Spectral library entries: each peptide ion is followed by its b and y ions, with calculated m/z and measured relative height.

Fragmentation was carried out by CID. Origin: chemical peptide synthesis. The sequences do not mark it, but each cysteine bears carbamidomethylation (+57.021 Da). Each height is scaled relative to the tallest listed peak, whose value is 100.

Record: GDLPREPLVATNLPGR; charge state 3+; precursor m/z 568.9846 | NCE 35
> moz 232.1404 rel 2 ion y2
> moz 278.6637 rel 1 ion y5 2+
> moz 286.1397 rel 3 ion b3
> moz 329.1932 rel 74 ion y3
> moz 364.7061 rel 16 ion y7 2+
> moz 383.1925 rel 3 ion b4
> moz 414.2403 rel 14 ion y8 2+
> moz 439.7402 rel 29 ion b8 2+
> moz 442.2773 rel 36 ion y4
> moz 489.2744 rel 98 ion b9 2+
> moz 519.3087 rel 6 ion y10 2+
> moz 524.7929 rel 77 ion b10 2+
> moz 539.2936 rel 8 ion b5
> moz 556.3202 rel 45 ion y5
> moz 575.3168 rel 6 ion b11 2+
> moz 583.8300 rel 2 ion y11 2+
> moz 632.3383 rel 34 ion b12 2+
> moz 657.3679 rel 34 ion y6
> moz 668.3362 rel 5 ion b6
> moz 688.8802 rel 100 ion b13 2+
> moz 710.4070 rel 41 ion y13 2+
> moz 728.4050 rel 38 ion y7
> moz 737.4066 rel 3 ion b14 2+
> moz 765.3890 rel 2 ion b7
> moz 766.9490 rel 2 ion y14 2+
> moz 827.4734 rel 6 ion y8
> moz 878.4730 rel 33 ion b8
> moz 977.5414 rel 30 ion b9
> moz 1048.5786 rel 7 ion b10

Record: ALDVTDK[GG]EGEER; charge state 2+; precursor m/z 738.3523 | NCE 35
> moz 300.1554 rel 28 ion b3
> moz 304.1616 rel 23 ion y2
> moz 399.2238 rel 9 ion b4
> moz 431.2067 rel 5 ion y6 2+
> moz 433.2041 rel 7 ion y3
> moz 488.7202 rel 3 ion y7 2+
> moz 490.2256 rel 45 ion y4
> moz 500.2715 rel 10 ion b5
> moz 522.2538 rel 1 ion b9 2+
> moz 539.2440 rel 19 ion y8 2+
> moz 588.7782 rel 46 ion y9 2+
> moz 615.2985 rel 14 ion b6
> moz 619.2682 rel 41 ion y5
> moz 646.2917 rel 56 ion y10 2+
> moz 702.8337 rel 9 ion y11 2+
> moz 857.4363 rel 18 ion b7
> moz 861.4061 rel 40 ion y6
> moz 976.4330 rel 50 ion y7
> moz 986.4789 rel 20 ion b8
> moz 1043.5004 rel 5 ion b9
> moz 1077.4807 rel 100 ion y8
> moz 1172.5430 rel 11 ion b10
> moz 1176.5491 rel 11 ion y9
> moz 1291.5760 rel 9 ion y10
> moz 1301.5856 rel 7 ion b11

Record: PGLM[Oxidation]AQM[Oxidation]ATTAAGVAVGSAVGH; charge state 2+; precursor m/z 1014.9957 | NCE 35
> moz 312.1666 rel 7 ion y3
> moz 383.2037 rel 9 ion y4
> moz 415.2010 rel 13 ion b4
> moz 470.2358 rel 7 ion y5
> moz 486.2381 rel 10 ion b5
> moz 498.2671 rel 1 ion y12 2+
> moz 527.2573 rel 62 ion y6
> moz 599.3148 rel 2 ion y14 2+
> moz 614.2966 rel 17 ion b6
> moz 626.3256 rel 34 ion y7
> moz 634.8333 rel 6 ion y15 2+
> moz 697.3628 rel 100 ion y8
> moz 708.3510 rel 1 ion y16 2+
> moz 761.3320 rel 16 ion b7
> moz 772.3803 rel 3 ion y17 2+
> moz 796.4312 rel 14 ion y9
> moz 832.3692 rel 16 ion b8
> moz 853.4526 rel 71 ion y10
> moz 881.4166 rel 5 ion y19 2+
> moz 924.4897 rel 67 ion y11
> moz 933.4169 rel 24 ion b9
> moz 937.9586 rel 5 ion y20 2+
> moz 966.4693 rel 4 ion y21 2+
> moz 995.5269 rel 37 ion y12
> moz 1034.4645 rel 8 ion b10
> moz 1096.5746 rel 36 ion y13
> moz 1105.5016 rel 17 ion b11
> moz 1176.5388 rel 24 ion b12
> moz 1197.6222 rel 33 ion y14
> moz 1233.5602 rel 10 ion b13
> moz 1268.6593 rel 39 ion y15
> moz 1332.6287 rel 38 ion b14
> moz 1403.6658 rel 19 ion b15
> moz 1415.6947 rel 16 ion y16
> moz 1502.7341 rel 32 ion b16
> moz 1543.7533 rel 7 ion y17
> moz 1559.7556 rel 5 ion b17
> moz 1614.7904 rel 10 ion y18
> moz 1646.7876 rel 4 ion b18
> moz 1717.8248 rel 5 ion b19
> moz 1816.8932 rel 15 ion b20
> moz 1873.9147 rel 9 ion b21
> moz 1874.9099 rel 9 ion y20

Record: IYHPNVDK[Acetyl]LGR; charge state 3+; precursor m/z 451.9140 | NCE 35
> moz 173.1159 rel 5 ion y3 2+
> moz 175.1190 rel 5 ion y1
> moz 232.1404 rel 87 ion y2
> moz 256.1368 rel 1 ion b4 2+
> moz 258.1686 rel 14 ion y4 2+
> moz 277.1547 rel 6 ion b2
> moz 313.1583 rel 7 ion b5 2+
> moz 315.6821 rel 24 ion y5 2+
> moz 345.2245 rel 90 ion y3
> moz 362.6925 rel 19 ion b6 2+
> moz 365.2163 rel 10 ion y6 2+
> moz 414.2136 rel 36 ion b3
> moz 420.2060 rel 74 ion b7 2+
> moz 422.2378 rel 1 ion y7 2+
> moz 470.7642 rel 59 ion y8 2+
> moz 505.2587 rel 100 ion b8 2+
> moz 515.3300 rel 50 ion y4
> moz 539.2936 rel 57 ion y9 2+
> moz 561.8007 rel 25 ion b9 2+
> moz 590.3115 rel 4 ion b10 2+
> moz 620.8253 rel 75 ion y10 2+
> moz 625.3093 rel 16 ion b5
> moz 630.3569 rel 44 ion y5
> moz 724.3777 rel 15 ion b6
> moz 729.4254 rel 4 ion y6
> moz 839.4046 rel 7 ion b7
> moz 940.5211 rel 3 ion y8
> moz 1009.5101 rel 12 ion b8